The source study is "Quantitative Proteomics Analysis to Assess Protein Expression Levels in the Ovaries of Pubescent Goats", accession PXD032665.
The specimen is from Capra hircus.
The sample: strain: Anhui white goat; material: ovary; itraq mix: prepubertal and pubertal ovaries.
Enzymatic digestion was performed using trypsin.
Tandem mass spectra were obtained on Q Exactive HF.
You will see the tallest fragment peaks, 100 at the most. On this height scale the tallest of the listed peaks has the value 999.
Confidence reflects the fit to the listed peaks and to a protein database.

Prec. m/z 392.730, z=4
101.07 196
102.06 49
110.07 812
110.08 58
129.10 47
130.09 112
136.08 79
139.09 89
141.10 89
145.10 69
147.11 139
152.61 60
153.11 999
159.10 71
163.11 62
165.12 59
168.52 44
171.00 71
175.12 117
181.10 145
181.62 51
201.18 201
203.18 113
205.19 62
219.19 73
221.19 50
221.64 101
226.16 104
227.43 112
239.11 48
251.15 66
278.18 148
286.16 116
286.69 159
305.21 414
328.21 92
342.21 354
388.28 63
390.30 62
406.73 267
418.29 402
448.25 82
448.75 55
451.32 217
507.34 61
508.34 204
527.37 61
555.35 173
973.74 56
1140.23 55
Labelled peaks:
* 451.32 = y1
* 226.16 = y1²⁺
* 508.34 = y2
* 328.21 = y3²⁺
* 418.29 = b1
* 555.35 = b2
* 278.18 = b2²⁺
* 342.21 = b3²⁺
* 406.73 = b4²⁺
* 448.25 = b5-H2O²⁺
* 448.75 = b5-NH3²⁺
* 390.30 = a1
* 527.37 = a2
* 101.07 = Q immonium
* 102.06 = E immonium
* 110.07 = H immonium
* 305.21 = intact tag
Candidate: [+304.2054]-IHQETFGK[+304.2054]
Conf.: secure
Elemental formula: C57[13C]14H114N18[15N]2O19
Cleavages seen: 7 of 7
Order taken from the database: none